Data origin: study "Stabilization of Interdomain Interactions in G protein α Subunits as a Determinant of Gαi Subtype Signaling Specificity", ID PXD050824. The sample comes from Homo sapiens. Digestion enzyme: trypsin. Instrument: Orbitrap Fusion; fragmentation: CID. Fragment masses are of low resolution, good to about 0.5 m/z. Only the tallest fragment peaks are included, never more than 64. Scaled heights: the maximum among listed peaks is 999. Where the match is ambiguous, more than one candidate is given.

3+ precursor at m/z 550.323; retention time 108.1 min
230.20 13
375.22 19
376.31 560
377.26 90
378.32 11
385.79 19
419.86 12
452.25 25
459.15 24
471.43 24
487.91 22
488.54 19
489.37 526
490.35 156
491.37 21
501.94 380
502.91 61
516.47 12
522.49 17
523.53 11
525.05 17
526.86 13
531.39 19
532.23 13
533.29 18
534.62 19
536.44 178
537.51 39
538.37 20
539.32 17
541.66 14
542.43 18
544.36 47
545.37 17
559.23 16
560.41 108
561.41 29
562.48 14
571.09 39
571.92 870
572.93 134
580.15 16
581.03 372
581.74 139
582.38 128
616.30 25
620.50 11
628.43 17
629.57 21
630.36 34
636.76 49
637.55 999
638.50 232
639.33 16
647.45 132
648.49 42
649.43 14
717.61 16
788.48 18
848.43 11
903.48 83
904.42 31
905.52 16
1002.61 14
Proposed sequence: [+229.1629]-SIEASADVSALK[+229.1629] - 99%
Modifications: a TMT 6/10/11-plex tag on the N-terminus and a TMT 6/10/11-plex tag on K12
Elemental formula: C66[13C]8H127N15[15N]2O24
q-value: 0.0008
Organism: Homo sapiens
Fragment ions:
376.31  y1
377.26  y1 isotope
452.25  b7++
471.43  y2-H2O
489.37  y2
490.35  y2 isotope
501.94  b8++
536.44  b9-H2O++
544.36  p-H2O+++
560.41  y3
561.41  y3 isotope
571.92  b10-H2O++
581.03  b10++
629.57  y4-H2O
630.36  b4
637.55  b11++
647.45  y4
648.49  y4 isotope
903.48  b7
904.42  b7 isotope